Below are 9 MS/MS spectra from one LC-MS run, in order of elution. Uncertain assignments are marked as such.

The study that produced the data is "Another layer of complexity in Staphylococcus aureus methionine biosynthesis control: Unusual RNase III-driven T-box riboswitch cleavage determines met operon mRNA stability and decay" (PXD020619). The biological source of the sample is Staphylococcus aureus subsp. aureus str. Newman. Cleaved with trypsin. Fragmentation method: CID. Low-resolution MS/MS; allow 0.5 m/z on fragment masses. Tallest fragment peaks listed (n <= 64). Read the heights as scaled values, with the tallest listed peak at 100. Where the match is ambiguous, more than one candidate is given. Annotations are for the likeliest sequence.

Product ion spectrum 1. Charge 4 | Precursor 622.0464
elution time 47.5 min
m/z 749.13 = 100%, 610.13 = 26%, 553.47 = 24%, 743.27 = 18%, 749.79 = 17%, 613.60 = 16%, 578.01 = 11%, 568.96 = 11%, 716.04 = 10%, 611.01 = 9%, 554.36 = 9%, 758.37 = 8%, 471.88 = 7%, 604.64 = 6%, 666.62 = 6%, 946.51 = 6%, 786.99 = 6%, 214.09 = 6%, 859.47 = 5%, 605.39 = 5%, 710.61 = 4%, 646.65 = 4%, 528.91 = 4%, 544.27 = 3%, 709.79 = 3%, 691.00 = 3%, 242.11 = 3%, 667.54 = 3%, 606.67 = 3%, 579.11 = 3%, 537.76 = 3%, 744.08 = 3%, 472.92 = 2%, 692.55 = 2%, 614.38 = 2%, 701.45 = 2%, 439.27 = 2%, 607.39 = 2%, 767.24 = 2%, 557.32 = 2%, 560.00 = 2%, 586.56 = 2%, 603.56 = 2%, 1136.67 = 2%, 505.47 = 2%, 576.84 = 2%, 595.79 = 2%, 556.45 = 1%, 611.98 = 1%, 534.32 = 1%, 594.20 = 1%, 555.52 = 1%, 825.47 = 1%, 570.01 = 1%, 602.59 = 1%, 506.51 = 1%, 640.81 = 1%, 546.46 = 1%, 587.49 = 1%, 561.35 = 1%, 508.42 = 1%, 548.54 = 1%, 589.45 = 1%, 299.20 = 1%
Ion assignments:
y(20)^3+: 749.13
y(11)^2+: 610.13
y(10)^2+: 553.47
b(10)^2+: 578.01
b(10)-18^2+: 568.96
y(19)^3+: 716.04
y(9)^2+: 471.88
a(2): 214.09
b(12)^2+: 691.00
b(2): 242.11
Ranked matches:
  [+57.0215]-AIVAHC[+57.0215]EDNSLIYGGAMHEGKR, speculative, 25%

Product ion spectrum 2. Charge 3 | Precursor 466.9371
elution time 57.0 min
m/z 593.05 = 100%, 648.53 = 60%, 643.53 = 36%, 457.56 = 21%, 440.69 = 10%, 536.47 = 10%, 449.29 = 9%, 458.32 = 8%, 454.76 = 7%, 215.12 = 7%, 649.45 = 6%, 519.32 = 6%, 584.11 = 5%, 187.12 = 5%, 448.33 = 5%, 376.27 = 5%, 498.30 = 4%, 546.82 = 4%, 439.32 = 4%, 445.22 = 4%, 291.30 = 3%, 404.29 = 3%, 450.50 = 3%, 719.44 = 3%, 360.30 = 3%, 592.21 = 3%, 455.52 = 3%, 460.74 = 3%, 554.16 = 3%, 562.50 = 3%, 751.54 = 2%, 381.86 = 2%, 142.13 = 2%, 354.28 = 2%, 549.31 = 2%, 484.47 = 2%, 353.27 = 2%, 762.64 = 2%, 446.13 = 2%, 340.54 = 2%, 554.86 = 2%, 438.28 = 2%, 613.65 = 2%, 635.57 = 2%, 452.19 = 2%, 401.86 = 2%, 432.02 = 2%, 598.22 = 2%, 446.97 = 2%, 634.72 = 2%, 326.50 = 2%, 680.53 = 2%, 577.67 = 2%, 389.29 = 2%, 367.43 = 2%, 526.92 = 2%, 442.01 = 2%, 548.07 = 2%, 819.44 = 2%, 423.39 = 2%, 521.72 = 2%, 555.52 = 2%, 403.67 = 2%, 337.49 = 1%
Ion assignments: no assignments
Ranked matches: no confident match

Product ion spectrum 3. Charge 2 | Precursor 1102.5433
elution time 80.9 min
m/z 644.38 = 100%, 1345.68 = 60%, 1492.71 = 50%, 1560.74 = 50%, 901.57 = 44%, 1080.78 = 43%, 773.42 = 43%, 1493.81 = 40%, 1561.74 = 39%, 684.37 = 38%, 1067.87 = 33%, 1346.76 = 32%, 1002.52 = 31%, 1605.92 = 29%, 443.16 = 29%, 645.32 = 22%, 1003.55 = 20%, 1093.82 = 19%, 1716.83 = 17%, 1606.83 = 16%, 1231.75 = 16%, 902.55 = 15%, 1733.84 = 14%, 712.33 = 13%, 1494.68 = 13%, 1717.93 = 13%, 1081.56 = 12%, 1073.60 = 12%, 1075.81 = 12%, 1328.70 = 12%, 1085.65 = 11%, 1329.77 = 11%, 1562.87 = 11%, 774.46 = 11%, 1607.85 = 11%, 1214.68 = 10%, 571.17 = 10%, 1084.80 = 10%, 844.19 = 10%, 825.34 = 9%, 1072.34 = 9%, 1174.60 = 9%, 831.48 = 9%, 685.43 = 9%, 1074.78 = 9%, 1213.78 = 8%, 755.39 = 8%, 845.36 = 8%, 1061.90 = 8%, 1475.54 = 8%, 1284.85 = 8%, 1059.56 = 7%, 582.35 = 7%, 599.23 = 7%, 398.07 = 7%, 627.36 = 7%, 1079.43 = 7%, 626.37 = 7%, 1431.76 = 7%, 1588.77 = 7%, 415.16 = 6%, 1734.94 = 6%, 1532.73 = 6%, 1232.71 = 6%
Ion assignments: no assignments
Ranked matches: unknown

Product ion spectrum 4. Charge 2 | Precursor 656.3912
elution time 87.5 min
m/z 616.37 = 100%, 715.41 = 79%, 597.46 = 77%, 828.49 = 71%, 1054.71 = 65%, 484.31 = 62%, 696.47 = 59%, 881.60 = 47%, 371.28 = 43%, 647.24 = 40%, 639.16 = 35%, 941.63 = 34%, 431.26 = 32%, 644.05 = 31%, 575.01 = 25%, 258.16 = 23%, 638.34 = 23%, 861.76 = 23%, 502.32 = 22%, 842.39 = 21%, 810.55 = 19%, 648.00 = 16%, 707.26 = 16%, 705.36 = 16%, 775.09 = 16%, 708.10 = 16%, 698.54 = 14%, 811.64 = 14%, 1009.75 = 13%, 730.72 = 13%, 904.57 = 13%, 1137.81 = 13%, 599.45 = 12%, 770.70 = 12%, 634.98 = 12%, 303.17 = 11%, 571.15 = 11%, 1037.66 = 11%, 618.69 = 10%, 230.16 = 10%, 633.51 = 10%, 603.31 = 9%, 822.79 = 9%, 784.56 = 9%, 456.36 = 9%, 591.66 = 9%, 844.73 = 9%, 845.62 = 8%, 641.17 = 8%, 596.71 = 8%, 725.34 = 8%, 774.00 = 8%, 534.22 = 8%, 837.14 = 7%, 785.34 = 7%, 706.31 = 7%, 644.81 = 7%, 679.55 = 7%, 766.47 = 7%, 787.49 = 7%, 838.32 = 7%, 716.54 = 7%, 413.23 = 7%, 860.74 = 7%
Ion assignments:
y(5): 616.37
y(6): 715.41
b(5): 597.46
y(7): 828.49
y(9): 1054.71
b(4): 484.31
b(6): 696.47
b(8): 881.60
b(3): 371.28
parent-18^2+: 647.24
y(8): 941.63
y(3): 431.26
b(2): 258.16
y(4): 502.32
b(7): 810.55
b(9): 1009.75
b(10): 1137.81
y(2): 303.17
y(9)-17: 1037.66
a(2): 230.16
a(4): 456.36
b(6)-17: 679.55
y(6) 13C: 716.54
y(3)-18: 413.23
Ranked matches:
  [+57.0215]-TVLILVNAQQR, fair, 75%

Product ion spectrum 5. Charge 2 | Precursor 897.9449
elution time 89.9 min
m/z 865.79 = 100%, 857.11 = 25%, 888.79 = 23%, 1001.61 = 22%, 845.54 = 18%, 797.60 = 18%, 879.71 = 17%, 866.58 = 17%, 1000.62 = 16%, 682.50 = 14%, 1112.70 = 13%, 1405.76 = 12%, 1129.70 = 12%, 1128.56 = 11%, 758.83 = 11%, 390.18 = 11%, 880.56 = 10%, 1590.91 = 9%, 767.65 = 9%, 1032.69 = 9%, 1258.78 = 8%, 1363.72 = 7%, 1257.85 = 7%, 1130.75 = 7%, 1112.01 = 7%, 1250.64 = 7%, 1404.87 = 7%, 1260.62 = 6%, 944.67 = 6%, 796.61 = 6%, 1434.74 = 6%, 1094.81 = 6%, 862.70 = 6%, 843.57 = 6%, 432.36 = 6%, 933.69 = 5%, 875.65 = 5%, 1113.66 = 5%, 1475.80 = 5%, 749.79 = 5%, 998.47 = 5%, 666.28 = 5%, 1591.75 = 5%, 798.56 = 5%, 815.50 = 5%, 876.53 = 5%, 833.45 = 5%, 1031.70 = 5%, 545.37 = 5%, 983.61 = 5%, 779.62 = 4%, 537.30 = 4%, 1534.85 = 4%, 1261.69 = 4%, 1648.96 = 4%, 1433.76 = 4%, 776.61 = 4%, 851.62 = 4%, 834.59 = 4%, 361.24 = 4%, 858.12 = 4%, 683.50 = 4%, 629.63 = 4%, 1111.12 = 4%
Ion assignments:
parent-18^2+: 888.79
y(9): 1001.61
y(7): 797.60
y(6): 682.50
y(10)-17: 1112.70
y(12): 1405.76
y(10): 1129.70
b(3): 390.18
y(11): 1258.78
b(11): 1363.72
y(10) 13C: 1130.75
b(10): 1250.64
y(8): 944.67
b(12): 1434.74
y(4): 432.36
b(8): 998.47
b(5): 666.28
y(7) 13C: 798.56
b(7)-18: 833.45
y(5): 545.37
y(9)-18: 983.61
y(7)-18: 779.62
b(4): 537.30
y(13): 1534.85
b(14): 1648.96
y(3): 361.24
y(6) 13C: 683.50
Ranked matches:
  M[+15.9949]LEFEQGFN[+0.9840]HLATLK, firm, 98%
Matched intensity: 37%
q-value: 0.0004

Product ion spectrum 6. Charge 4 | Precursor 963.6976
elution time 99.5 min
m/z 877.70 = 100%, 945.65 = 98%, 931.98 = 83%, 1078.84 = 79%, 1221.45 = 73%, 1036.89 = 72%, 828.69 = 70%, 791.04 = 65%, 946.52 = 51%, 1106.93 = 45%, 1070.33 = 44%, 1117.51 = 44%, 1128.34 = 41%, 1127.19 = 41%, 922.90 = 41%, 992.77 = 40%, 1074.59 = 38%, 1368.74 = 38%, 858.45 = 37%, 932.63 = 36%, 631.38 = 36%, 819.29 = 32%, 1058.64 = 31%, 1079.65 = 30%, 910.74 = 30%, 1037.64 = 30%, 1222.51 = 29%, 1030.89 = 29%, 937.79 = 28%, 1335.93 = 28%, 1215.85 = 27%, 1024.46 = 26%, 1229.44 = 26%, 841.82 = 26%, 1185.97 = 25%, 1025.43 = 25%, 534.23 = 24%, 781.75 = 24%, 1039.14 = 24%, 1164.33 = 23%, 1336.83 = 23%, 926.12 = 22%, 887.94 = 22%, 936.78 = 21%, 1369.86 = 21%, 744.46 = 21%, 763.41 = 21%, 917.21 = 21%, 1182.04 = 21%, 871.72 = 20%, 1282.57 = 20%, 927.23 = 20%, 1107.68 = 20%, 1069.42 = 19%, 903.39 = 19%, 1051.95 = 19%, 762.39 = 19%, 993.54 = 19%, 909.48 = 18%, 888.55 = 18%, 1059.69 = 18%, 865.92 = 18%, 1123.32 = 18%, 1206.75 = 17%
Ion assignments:
y(8): 945.65
y(17)^2+: 1078.84
y(20)^2+: 1221.45
b(25)^3+: 1036.89
y(8) 13C: 946.52
y(27)^3+: 1106.93
b(18)^2+: 1117.51
y(11): 1368.74
y(7): 858.45
y(5): 631.38
y(9): 1058.64
b(8): 1024.46
b(19)^2+: 1185.97
b(4): 534.23
b(17)^2+: 1039.14
y(19)^2+: 1164.33
y(11) 13C: 1369.86
y(6): 744.46
b(12)^2+: 763.41
b(15)^2+: 917.21
b(10): 1282.57
b(6): 762.39
b(7): 909.48
y(14)^2+: 888.55
y(9) 13C: 1059.69
Ranked matches:
  RFDDVEFDEEQDAVHEDR[+0.9840]HIFYLSNIENNVR, fair, 65%
  RFDDVEFDEEQDAVHEDRHIFYLSNIENNVR selected as M+1, speculative, 15%
The extra dalton could be deamidation or an isotope peak.

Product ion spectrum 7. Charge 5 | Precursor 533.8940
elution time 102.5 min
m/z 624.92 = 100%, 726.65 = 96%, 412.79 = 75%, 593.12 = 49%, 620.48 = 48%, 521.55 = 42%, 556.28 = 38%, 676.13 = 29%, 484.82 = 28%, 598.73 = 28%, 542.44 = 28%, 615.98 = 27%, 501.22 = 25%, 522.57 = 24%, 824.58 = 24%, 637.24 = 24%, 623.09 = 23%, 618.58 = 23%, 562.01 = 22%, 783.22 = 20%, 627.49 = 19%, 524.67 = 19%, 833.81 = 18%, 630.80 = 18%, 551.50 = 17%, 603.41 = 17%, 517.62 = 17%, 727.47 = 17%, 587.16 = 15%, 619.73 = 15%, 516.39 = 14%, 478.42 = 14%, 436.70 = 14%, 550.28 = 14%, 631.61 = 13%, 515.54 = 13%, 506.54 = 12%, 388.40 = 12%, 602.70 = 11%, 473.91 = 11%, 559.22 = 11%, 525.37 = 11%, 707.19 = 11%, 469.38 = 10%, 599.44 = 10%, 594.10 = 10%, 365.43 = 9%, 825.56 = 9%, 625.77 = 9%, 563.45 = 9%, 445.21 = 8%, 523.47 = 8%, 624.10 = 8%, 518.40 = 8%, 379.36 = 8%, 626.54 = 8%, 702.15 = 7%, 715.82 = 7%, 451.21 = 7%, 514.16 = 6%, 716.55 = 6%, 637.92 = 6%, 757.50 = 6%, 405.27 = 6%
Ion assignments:
y(12)^2+: 726.65
y(14)^3+: 556.28
y(11)^2+: 676.13
y(13)^2+: 783.22
y(14)^2+: 833.81
b(9)^2+: 551.50
y(3): 388.40
b(6)^2+: 379.36
b(12)^2+: 715.82
y(11)^3+: 451.21
b(6): 757.50
Ranked matches:
  [+57.0215]-ISKEELDQTLTDLHKENLLLQK, tentative, 40%
  ISK[+57.0215]EELDQTLTDLHKENLLLQK, speculative, 10%
  ISKE[+57.0215]ELDQTLTDLHKENLLLQK, speculative, 5%
Positional isomers that this scan does not fully resolve.

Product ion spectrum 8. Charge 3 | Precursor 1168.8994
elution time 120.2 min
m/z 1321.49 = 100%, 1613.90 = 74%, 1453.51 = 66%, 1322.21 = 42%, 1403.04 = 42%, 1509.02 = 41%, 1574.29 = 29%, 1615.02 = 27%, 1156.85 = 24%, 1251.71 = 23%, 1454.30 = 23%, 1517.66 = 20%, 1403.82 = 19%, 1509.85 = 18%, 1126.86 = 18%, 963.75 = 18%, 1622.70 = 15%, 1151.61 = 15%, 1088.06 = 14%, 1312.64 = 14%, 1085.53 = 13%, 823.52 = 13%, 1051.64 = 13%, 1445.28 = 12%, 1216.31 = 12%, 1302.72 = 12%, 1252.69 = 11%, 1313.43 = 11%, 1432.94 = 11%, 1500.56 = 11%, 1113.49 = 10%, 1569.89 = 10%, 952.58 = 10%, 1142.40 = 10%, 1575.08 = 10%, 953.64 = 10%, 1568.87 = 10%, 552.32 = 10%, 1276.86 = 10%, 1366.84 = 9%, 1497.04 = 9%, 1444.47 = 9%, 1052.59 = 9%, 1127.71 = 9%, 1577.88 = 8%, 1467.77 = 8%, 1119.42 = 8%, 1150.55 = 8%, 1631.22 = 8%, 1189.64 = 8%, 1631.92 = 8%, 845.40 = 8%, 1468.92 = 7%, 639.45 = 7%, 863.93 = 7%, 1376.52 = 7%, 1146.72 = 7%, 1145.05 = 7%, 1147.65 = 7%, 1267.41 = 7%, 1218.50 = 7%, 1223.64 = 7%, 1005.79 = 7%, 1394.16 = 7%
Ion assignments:
y(23)^2+: 1321.49
y(25)^2+: 1453.51
y(24)^2+: 1403.04
y(26)-18^2+: 1509.02
y(27)^2+: 1574.29
y(11): 1251.71
y(26)^2+: 1517.66
y(17)^2+: 963.75
y(28)^3+: 1088.06
y(7): 823.52
y(9): 1051.64
y(21)^2+: 1216.31
y(11) 13C: 1252.69
y(14) 13C: 1569.89
y(8): 952.58
y(20)^2+: 1142.40
y(14): 1568.87
b(23)^2+: 1276.86
y(12): 1366.84
y(25)-18^2+: 1444.47
y(9) 13C: 1052.59
y(13): 1467.77
y(28)^2+: 1631.22
b(8)-18: 845.40
y(13) 13C: 1468.92
y(5): 639.45
b(25)^2+: 1376.52
y(10)-18: 1146.72
Ranked matches:
  NGANLQ[+0.9840]TYPIFDKDGHYTTDSLVEALQSYNK selected as M+1, tentative, 45%
  N[+0.9840]GANLQTYPIFDKDGHYTTDSLVEALQSYNK selected as M+1, speculative, 20%
  NGANLQTYPIFDKDGHYTTDSLVEALQSYNK selected as M+2, speculative, 10%
  NGAN[+0.9840]LQTYPIFDKDGHYTTDSLVEALQSYNK selected as M+1, speculative, 10%
The extra dalton could be deamidation or an isotope peak.
Protein match: Aspartate transaminase (NWMN_1871, A0A0H3K9C1)
Residues: 156-186

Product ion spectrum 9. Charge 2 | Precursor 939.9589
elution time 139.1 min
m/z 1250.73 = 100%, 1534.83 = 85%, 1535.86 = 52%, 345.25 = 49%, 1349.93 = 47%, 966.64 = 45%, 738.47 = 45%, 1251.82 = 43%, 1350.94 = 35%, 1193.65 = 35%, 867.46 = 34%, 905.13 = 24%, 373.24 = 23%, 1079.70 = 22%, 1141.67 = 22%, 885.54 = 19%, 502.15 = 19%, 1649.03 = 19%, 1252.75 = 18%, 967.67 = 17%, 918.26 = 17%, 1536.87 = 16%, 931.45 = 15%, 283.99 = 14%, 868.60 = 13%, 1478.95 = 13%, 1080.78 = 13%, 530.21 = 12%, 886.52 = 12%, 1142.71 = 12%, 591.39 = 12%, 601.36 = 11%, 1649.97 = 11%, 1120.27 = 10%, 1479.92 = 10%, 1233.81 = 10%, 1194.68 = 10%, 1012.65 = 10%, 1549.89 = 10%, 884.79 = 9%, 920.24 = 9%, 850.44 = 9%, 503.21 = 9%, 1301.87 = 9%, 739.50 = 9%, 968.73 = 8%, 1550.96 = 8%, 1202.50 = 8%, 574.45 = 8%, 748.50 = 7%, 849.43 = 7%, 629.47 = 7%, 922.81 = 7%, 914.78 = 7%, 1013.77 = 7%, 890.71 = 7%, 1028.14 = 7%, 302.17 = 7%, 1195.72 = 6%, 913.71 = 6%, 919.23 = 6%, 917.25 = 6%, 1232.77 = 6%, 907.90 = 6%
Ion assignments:
y(11): 1250.73
b(14): 1534.83
b(14) 13C: 1535.86
y(3): 345.25
y(12): 1349.93
y(8): 966.64
y(6): 738.47
y(11) 13C: 1251.82
y(12) 13C: 1350.94
y(10): 1193.65
y(7): 867.46
a(4): 373.24
y(9): 1079.70
b(11): 1141.67
a(9): 885.54
y(15): 1649.03
y(8) 13C: 967.67
y(7) 13C: 868.60
y(13): 1478.95
y(9) 13C: 1080.78
b(5): 530.21
b(11) 13C: 1142.71
y(5): 591.39
a(6): 601.36
y(15) 13C: 1649.97
y(13) 13C: 1479.92
y(10) 13C: 1194.68
b(10): 1012.65
y(14): 1549.89
y(7)-17: 850.44
y(6) 13C: 739.50
y(14) 13C: 1550.96
y(5)-17: 574.45
y(7)-18: 849.43
b(6): 629.47
b(10) 13C: 1013.77
a(3): 302.17
b(9): 913.71
y(11)-18: 1232.77
Ranked matches:
  M[+15.9949]T[-18.0106]VAEVGNIVEFMDGLR, good, 85%
Matched intensity: 77%
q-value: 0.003
Protein match: Uncharacterized protein (NWMN_0898, A0A0H3K791)
Residues: 1-17